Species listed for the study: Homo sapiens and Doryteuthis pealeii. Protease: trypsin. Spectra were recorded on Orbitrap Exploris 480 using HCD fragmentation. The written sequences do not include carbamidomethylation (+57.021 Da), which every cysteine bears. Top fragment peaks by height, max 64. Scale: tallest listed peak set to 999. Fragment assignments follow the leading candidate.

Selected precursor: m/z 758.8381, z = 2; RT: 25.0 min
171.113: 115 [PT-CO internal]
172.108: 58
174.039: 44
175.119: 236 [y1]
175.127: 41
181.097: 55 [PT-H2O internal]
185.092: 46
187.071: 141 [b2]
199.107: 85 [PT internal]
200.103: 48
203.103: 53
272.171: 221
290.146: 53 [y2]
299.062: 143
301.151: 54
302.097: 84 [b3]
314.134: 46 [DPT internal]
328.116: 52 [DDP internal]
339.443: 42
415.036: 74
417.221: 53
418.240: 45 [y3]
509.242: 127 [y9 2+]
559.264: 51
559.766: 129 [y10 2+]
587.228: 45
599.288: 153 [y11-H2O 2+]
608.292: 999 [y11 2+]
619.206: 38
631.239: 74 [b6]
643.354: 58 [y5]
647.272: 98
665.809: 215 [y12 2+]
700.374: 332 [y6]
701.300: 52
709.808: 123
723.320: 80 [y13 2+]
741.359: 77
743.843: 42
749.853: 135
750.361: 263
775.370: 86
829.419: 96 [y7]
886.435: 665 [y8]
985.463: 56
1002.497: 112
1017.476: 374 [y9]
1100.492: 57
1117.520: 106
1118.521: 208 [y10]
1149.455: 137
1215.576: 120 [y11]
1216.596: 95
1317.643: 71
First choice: ADDPTMGEGPQKDR
Match confidence: 0.99
Mods: none
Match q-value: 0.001
Residues the ladder does not order: P10-Q11